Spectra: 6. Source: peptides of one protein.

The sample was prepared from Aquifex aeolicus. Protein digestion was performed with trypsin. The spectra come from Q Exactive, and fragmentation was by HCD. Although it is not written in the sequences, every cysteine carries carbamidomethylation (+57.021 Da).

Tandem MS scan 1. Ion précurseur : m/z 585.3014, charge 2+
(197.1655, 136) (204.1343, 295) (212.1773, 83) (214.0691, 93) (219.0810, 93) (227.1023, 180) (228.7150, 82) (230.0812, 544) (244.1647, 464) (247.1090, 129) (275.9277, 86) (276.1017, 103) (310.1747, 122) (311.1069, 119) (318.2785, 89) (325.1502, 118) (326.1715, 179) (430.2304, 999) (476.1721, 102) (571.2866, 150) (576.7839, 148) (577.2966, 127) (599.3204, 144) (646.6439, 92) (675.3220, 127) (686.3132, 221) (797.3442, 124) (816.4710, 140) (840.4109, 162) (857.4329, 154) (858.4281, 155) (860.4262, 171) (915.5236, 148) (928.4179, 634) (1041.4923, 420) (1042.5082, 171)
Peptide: KINQDFNYK
Posterior probability: 0.99
Fragment matches:
mz,ion
310.1747,y2
571.2866,y4
576.7839,precursor-17^2
599.3204,b5
686.3132,y5
797.3442,y6-17
860.4262,b7
928.4179,y7
1041.4923,y8

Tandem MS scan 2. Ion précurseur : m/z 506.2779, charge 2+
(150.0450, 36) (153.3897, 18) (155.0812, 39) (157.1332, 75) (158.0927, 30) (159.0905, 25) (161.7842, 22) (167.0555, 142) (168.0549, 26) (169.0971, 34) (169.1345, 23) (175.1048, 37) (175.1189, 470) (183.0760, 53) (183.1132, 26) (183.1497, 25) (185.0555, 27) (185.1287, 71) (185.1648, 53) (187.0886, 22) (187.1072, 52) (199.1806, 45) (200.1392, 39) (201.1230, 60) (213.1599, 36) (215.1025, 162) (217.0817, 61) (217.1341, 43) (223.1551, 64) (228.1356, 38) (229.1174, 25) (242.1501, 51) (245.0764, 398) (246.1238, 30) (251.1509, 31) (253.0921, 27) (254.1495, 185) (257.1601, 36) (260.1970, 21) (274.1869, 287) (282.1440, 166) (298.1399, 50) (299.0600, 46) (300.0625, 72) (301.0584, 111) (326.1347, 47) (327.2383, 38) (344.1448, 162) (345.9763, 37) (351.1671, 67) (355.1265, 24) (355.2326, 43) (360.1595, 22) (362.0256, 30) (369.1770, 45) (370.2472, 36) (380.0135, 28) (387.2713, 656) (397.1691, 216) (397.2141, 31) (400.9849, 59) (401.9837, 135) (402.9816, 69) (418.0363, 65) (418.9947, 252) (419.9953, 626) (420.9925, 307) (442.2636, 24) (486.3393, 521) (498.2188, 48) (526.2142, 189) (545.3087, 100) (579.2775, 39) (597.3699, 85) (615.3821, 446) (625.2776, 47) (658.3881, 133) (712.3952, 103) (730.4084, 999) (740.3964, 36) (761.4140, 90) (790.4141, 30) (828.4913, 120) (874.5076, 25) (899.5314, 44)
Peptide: [Gln->pyro-Glu]-QAVDEVLVR
Posterior probability: 0.99
Fragment matches:
mz,ion
155.0812,a2
158.0927,y1-17
175.1189,y1
183.0760,b2
185.1648,VL-28 internal
187.1072,VD-28 internal
201.1230,EV-28 internal
213.1599,VL internal
215.1025,VD internal
217.0817,DE-28 internal
229.1174,EV internal
245.0764,DE internal
254.1495,a3
257.1601,y2-17
274.1869,y2
282.1440,b3
326.1347,VDE-18 internal
344.1448,VDE internal
369.1770,a4
370.2472,y3-17
387.2713,y3
397.1691,b4
486.3393,y4
498.2188,a5
526.2142,b5
597.3699,y5-18
615.3821,y5
625.2776,b6
712.3952,y6-18
730.4084,y6

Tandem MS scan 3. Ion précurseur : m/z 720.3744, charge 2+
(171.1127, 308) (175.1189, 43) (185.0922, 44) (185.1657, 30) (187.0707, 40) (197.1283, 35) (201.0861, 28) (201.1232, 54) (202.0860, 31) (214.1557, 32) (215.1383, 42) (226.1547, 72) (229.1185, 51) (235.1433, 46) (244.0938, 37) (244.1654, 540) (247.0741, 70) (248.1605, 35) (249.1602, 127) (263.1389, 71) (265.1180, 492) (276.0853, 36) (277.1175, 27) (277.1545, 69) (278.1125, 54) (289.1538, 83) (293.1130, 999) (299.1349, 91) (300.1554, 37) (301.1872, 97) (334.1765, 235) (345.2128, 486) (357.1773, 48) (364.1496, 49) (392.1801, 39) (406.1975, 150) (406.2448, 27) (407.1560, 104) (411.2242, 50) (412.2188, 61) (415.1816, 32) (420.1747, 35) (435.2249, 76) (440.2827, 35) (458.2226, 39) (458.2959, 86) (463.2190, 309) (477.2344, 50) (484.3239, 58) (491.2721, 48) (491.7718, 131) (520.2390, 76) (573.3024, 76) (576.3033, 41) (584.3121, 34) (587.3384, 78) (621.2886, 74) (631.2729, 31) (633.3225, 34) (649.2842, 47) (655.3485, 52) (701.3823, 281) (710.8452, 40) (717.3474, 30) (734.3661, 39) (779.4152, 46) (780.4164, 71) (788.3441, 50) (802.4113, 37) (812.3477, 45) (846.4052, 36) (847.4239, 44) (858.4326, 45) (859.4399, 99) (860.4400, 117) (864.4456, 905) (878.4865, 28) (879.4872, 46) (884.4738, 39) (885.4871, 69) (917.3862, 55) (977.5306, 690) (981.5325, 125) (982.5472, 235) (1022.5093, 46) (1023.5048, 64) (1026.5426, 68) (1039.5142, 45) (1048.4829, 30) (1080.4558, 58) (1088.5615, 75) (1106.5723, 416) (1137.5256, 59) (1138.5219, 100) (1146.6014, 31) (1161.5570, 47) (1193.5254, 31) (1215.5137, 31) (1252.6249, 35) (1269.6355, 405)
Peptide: AVYEIYNEITPK
Posterior probability: 0.99
Fragment matches:
mz,ion
171.1127,b2
197.1283,IT-18 internal
215.1383,IT internal
226.1547,y2-18
235.1433,VY-28 internal
244.0938,NE internal
244.1654,y2
249.1602,IY-28 internal
263.1389,VY internal
265.1180,YE-28 internal
277.1545,IY internal
278.1125,YN internal
293.1130,YE internal
334.1765,b3
345.2128,y3
357.1773,NEI internal
392.1801,VYE internal
406.1975,YEI internal
407.1560,YNE internal
435.2249,a4
440.2827,y4-18
458.2226,NEIT internal
458.2959,y4
463.2190,b4
520.2390,EIYN internal
576.3033,b5
587.3384,y5
701.3823,y6
847.4239,y7-17
864.4456,y7
977.5306,y8
1088.5615,y9-18
1106.5723,y9
1269.6355,y10

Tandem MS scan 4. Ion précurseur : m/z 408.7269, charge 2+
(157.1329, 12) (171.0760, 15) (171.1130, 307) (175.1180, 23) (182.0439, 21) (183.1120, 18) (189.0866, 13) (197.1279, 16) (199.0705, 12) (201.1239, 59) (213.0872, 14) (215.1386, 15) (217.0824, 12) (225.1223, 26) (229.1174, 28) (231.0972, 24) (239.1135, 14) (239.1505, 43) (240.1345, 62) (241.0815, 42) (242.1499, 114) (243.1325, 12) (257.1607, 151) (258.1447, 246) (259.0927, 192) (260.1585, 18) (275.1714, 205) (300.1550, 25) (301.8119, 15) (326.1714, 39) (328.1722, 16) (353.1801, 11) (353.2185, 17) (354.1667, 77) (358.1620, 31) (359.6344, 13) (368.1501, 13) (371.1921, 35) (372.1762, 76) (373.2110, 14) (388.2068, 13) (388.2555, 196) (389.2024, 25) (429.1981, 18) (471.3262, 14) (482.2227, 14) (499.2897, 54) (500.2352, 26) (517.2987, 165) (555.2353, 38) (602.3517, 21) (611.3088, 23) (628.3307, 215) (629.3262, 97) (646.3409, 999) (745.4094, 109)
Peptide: AVEEIQK
Posterior probability: 0.99
Fragment matches:
mz,ion
171.1130,b2
201.1239,VE-28 internal
215.1386,EI-28 internal
225.1223,EI-18 internal
229.1174,VE internal
231.0972,EE-28 internal
241.0815,EE-18 internal
242.1499,IQ internal
243.1325,EI internal
257.1607,y2-18
258.1447,y2-17
259.0927,EE internal
275.1714,y2
300.1550,b3
353.1801,EIQ-18 internal
354.1667,EEI-18 internal
358.1620,VEE internal
371.1921,EIQ internal
372.1762,EEI internal
373.2110,y6^2
388.2555,y3
429.1981,b4
499.2897,y4-18
500.2352,EEIQ internal
517.2987,y4
628.3307,y5-18
646.3409,y5
745.4094,y6

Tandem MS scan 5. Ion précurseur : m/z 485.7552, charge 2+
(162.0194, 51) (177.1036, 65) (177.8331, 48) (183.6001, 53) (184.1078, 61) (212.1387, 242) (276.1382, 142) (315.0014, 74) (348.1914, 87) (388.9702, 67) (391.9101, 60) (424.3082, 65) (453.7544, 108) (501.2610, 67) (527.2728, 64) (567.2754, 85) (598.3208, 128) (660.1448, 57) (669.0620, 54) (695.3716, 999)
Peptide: KM[Oxidation]PPGPAEK
Posterior probability: 0.99
Fragment matches:
mz,ion
212.1387,b2-64
276.1382,b2
348.1914,y7^2
453.7544,precursor-64^2
501.2610,y5
527.2728,b5
598.3208,y6
695.3716,y7

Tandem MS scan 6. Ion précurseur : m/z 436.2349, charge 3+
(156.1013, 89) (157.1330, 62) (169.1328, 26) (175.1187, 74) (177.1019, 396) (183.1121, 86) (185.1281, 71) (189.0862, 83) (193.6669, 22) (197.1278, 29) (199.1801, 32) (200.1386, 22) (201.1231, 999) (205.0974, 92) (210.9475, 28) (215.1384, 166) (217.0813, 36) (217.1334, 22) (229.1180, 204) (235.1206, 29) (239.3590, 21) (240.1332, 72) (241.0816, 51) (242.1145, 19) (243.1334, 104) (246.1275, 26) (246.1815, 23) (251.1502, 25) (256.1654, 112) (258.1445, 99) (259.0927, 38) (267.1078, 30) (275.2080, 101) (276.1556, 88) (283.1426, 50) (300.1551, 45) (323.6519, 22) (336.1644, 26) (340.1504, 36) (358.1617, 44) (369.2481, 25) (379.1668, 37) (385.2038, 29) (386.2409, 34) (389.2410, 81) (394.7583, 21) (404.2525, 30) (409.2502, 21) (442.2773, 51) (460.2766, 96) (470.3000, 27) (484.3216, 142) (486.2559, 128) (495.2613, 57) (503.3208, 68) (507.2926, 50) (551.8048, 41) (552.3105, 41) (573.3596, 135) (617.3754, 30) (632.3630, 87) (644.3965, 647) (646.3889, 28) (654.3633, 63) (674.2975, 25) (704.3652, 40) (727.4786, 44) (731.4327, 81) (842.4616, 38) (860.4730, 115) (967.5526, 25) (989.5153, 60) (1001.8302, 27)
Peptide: GFLEEVEVEKK
Posterior probability: 0.99
Fragment matches:
mz,ion
177.1019,a2
205.0974,b2
275.2080,y2
340.1504,EEV-18 internal
358.1617,EEV internal
386.2409,y3-18
404.2525,y3
486.2559,y8-18^2
495.2613,y8^2
503.3208,y4
551.8048,y9^2
552.3105,y9^2 iso1
632.3630,y5
731.4327,y6
842.4616,y7-18
860.4730,y7
989.5153,y8
Apparently also in the isolation window: DIALALEK (2+, m/z 436.76): b2 229.1180, y2 276.1556, b3 300.1551, y3 389.2410, y4 460.2766, y5 573.3596, y6 644.3965

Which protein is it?
DUF505 domain-containing protein (aq_752, O66955).

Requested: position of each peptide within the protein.
GFLEEVEVEKK (119-129), AVYEIYNEITPK (141-152), KMPPGPAEK (165-173), KINQDFNYK (345-353), QAVDEVLVR (461-469), AVEEIQK (644-650).

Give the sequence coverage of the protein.
The protein has 656 residues and they cover 57 of them (9%).